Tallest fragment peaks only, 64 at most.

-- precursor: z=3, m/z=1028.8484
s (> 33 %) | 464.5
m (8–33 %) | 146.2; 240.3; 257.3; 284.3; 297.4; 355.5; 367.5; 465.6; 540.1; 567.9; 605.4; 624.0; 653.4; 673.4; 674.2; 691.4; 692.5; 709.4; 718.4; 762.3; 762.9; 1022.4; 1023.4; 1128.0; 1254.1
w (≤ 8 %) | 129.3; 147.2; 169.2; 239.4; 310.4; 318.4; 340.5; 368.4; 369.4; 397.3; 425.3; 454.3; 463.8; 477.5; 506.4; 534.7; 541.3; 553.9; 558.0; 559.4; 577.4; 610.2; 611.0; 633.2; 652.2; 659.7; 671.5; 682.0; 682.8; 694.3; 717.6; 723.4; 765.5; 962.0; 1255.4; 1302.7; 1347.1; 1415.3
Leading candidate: QQGAGDLC[+57.0215]PSHLVAPADLGSSLFANIPGYK as its M+1 isotope - tentative, 45% or Q[+0.9840]QGAGDLC[+57.0215]PSHLVAPADLGSSLFANIPGYK - doubtful, 20%
Observed mass: 3083.523 Da (M+1 peak)
Fragment annotation (top candidate): 310.4: y2 +YK, 367.5: y3 +G, 464.5: y4 +P, 577.4: y5 +I, 691.4: y6 +N, 762.3: y7 +A, 1128.0: y22++, 257.3: b2 +QQ, 633.2: b12++, 1254.1: b25++, 1255.4: y24-H2O++, 240.3: b2-NH3, 425.3: b5-NH3, 653.4: b7-NH3, 673.4: y6-H2O or b13-H2O++, 465.6: y4 13C

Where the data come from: Species: Mus musculus. Sample conditions: material: retina; genotype: RhoP23H/WT heterozygous; health: retinitis pigmentosa model (autosomal dominant). The peptides come from proteins digested with trypsin. Setup: Orbitrap Fusion Lumos, HCD. Fragment m/z values are accurate only to about 0.5.